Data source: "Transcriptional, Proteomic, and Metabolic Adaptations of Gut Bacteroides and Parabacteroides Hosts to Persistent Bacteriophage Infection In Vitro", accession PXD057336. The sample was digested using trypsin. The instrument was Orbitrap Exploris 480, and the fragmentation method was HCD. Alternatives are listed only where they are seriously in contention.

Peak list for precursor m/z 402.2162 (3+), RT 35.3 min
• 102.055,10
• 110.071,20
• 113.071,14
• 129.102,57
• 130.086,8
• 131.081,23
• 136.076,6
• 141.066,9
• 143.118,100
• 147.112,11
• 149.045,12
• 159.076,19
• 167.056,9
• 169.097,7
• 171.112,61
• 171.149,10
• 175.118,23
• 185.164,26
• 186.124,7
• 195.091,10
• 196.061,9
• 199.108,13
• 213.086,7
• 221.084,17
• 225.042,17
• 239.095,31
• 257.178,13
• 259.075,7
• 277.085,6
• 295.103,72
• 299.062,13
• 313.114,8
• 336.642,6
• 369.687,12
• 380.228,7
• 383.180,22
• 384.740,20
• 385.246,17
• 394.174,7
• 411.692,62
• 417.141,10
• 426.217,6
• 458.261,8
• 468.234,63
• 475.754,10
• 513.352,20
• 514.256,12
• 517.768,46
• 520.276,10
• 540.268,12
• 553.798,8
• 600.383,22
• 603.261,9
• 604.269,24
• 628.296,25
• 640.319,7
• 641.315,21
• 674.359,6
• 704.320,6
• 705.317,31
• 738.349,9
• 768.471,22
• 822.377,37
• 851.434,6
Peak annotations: y1 +R 175.12, y4 +HAM 514.26, y5 +N 628.30, y6 2+ +H 383.18, y7 +G 822.38, y7 2+ 411.69, y8 2+ +I 468.23, y9 2+ +V 517.77, b2 +AV 171.11, b7-NH3 674.36, a2 143.12, immonium H 110.07
Proposed peptides: {"AVVIGHNHAMR": "confident"}
PTMs: none
Elemental formula: C51H85N19O13S
Calculated monoisotopic mass: 1203.6295 Da
Error: -2.3 ppm
Observed mass: 1203.627 Da
Order taken from the database: A1-V2, H8-M10